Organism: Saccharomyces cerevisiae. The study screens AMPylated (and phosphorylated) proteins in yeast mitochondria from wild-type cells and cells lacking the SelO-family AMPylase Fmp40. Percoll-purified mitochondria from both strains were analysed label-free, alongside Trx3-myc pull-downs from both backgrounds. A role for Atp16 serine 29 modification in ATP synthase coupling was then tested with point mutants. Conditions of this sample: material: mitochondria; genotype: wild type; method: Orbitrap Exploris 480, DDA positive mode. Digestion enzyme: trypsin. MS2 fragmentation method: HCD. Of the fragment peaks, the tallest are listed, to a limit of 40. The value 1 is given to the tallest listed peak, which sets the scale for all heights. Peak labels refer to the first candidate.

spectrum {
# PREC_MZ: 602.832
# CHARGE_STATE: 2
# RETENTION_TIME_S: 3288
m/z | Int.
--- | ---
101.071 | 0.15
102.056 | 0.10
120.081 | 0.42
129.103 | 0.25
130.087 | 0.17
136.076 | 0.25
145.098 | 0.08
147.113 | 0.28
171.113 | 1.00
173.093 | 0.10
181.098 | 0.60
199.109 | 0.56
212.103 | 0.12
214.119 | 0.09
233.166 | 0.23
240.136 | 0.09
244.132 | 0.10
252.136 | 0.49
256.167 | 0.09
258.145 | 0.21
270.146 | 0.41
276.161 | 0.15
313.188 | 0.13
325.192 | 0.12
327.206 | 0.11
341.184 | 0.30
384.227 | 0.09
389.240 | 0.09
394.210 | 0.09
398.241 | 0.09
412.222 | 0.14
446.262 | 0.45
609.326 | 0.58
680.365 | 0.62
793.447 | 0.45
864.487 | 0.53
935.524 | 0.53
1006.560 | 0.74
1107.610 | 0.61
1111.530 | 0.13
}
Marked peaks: 147.113 y1 +K, 389.240 y3 +LE, 446.262 y4 +G, 609.326 y5 +Y, 680.365 y6 +A, 793.447 y7 +L, 864.487 y8 +A, 935.524 y9 +A, 1006.560 y10 +A, 1107.610 y11 +T, 199.109 b2 +PT, 270.146 b3 +A, 341.184 b4 +A, 412.222 b5 +A, 129.103 y1-H2O, 130.087 y1-NH3, 258.145 y2-H2O, 181.098 b2-H2O, 252.136 b3-H2O, 394.210 b5-H2O, 171.113 a2, 313.188 a4, 384.227 a5, 145.098 TA-CO internal, 173.093 TA internal, 214.119 AAA internal, 244.132 TAA internal, 256.167 AAL internal, 327.206 AAAL internal, 102.056 immonium E, 136.076 immonium Y
Candidate peptides: {"PTAAALAYGLEK": "very strong, 99%"}
Elemental formula: C55H89N13O17
From protein: Import motor subunit, mitochondrial (SSC1, P0CS90)
Location: 200-211
Measured neutral mass: 1203.649 Da
Termini: one end was not made by the enzyme
Residues whose order the peaks leave open: L10-E11